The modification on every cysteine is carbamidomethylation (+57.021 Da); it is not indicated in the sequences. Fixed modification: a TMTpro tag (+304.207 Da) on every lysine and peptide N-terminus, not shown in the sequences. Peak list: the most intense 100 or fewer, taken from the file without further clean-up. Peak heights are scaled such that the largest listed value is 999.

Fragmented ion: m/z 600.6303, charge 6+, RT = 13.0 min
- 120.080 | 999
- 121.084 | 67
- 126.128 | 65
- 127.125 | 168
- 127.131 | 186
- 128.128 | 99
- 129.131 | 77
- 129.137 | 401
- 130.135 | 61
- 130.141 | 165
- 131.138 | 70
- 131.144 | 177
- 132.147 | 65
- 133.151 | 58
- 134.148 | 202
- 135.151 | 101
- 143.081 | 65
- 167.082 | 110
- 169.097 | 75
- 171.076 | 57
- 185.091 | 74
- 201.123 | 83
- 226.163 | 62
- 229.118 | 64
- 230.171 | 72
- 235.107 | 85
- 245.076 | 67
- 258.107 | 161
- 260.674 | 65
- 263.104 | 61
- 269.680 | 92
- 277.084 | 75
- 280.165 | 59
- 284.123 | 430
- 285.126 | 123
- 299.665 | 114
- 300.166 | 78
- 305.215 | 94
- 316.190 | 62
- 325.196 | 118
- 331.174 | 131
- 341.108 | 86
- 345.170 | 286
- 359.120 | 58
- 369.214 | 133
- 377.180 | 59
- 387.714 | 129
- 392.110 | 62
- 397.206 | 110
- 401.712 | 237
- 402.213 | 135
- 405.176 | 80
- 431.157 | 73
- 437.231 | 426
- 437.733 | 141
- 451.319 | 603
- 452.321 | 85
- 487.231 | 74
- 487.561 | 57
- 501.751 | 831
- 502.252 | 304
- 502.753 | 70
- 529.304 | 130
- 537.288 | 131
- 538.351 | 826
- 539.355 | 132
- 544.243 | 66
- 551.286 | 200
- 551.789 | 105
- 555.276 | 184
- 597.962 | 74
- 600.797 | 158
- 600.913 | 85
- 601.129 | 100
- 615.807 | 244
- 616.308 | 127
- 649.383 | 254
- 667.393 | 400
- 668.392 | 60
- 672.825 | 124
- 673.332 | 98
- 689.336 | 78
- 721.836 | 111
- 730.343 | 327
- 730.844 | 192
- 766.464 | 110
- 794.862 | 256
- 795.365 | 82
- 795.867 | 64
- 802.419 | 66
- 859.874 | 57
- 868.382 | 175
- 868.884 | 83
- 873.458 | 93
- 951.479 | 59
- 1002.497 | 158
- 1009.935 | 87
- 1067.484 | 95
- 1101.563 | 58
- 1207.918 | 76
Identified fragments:
120.08	imm. F
121.08	imm. F 13C
126.13	reporter ion
127.13	reporter ion
127.13	reporter ion
128.13	reporter ion
129.13	reporter ion
129.14	reporter ion
130.14	reporter ion
130.14	reporter ion
131.14	reporter ion
131.14	reporter ion
132.15	reporter ion
133.15	reporter ion
134.15	reporter ion
135.15	reporter ion
143.08	AA internal
167.08	PS-H2O internal
169.10	PA internal
185.09	PS internal
201.12	SL internal
226.16	y(1)++
229.12	EV internal
235.11	DF-CO internal
245.08	DE internal
258.11	AAD internal
260.67	y(2)-H2O++
263.10	DF internal
269.68	y(2)++
277.08	EM(ox) internal
284.12	PAD internal
285.13	PAD internal 13C
305.22	cleaved tag
325.20	y(3)-H2O++
341.11	END-H2O internal
345.17	b(3)++
359.12	END internal
369.21	PSLA internal
392.11	DEM(ox) internal
397.21	PADL internal
401.71	b(4)++
402.21	b(4)++ 13C
405.18	AADF internal
431.16	M(ox)PAD internal
437.23	b(5)++
437.73	b(5)++ 13C
451.32	y(1)
452.32	y(1) 13C
501.75	b(6)++
502.25	b(6)++ 13C
502.75	b(6)++ 13C2
529.30	b(2)
538.35	y(2)
539.36	y(2) 13C
551.29	b(7)++
551.79	b(7)++ 13C
555.28	PSLAAD internal
615.81	b(8)++
616.31	b(8)++ 13C
649.38	y(3)-H2O
667.39	y(3)
668.39	y(3) 13C
672.83	b(9)++
673.33	b(9)++ 13C
689.34	b(3)
730.34	b(10)++
730.84	b(10)++ 13C
766.46	y(4)
794.86	b(11)++
795.37	b(11)++ 13C
795.87	b(11)++ 13C2
802.42	b(4)
859.87	b(12)-NH3++
868.38	b(12)++
868.88	b(12)++ 13C
873.46	b(5)
1002.50	b(6)
1009.94	b(15)++
1101.56	b(7)
Peptide: SHCIAEVENDEM(ox)PADLPSLAADFVESK
Estimated probability: 99%
Next best: none in contention
Modifications: oxidation on M12
Backbone bonds with an ion: 16 of 26
Protein's organism: Homo sapiens
Neutral mass: 3597.738 Da
Residues the ladder does not order: S1-H2, P13-D15, L16-F23

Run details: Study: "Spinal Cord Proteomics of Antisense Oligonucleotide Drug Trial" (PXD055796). The material is from Homo sapiens. Digestion protease: trypsin. The fragmentation method was HCD, and the measurements were made on Orbitrap Astral.